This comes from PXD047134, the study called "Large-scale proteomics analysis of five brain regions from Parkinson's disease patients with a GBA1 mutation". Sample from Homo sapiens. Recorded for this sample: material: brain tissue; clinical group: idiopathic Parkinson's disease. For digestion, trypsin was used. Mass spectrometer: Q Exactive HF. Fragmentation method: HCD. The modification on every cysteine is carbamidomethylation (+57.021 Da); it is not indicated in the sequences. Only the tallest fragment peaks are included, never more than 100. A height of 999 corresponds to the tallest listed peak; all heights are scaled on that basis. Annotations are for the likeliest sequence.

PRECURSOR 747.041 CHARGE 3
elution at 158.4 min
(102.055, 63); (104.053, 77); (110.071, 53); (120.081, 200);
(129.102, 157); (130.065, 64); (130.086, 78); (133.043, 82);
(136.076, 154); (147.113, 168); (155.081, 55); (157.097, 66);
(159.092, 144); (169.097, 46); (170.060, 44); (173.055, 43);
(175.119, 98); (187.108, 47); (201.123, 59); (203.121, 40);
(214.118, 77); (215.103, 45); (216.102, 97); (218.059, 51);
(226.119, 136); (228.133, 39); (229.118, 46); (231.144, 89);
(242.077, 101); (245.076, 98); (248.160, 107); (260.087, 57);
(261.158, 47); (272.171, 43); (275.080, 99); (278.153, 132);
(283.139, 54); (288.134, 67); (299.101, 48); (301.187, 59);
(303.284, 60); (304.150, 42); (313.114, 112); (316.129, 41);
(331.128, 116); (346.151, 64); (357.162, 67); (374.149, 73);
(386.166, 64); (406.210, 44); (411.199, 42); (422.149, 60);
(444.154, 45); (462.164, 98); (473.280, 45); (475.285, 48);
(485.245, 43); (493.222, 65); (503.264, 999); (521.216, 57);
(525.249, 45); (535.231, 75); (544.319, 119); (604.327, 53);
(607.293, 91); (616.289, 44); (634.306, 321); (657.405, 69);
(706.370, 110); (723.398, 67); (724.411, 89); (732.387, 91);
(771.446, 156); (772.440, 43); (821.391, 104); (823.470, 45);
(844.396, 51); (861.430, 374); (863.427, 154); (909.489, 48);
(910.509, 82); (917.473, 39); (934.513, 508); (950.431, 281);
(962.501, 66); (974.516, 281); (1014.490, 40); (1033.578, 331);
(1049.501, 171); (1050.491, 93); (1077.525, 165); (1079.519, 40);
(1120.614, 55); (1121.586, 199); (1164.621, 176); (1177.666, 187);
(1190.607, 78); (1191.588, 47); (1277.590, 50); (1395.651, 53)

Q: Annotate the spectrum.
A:
- y1 +K, 147.11
- y2 +T, 248.16
- y4 +NI, 475.29
- y5 +E, 604.33
- y6 +Q, 732.39
- y7 +M, 863.43
- y8 +V, 962.50
- y9 +D, 1077.53
- y10 +I, 1190.61
- b5, 607.29
- b5^2+, 304.15
- b6 +V, 706.37
- b7 +D, 821.39
- b7^2+, 411.20
- b8 +E, 950.43
- b9 +V, 1049.50
- b9^2+, 525.25
- y1-H2O, 129.10
- y1-NH3, 130.09
- Imm-E, 102.06
- Imm-M, 104.05
- Imm-H, 110.07

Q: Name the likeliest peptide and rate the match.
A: HVQNQVDEVIDVMQENITK (prob. 99%)

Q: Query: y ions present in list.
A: y1, y2, y4, y5, y6, y7, y8, y9 and y10.

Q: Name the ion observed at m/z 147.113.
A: The ion y1 accounts for m/z 147.113: the last residue (K), charge 1+.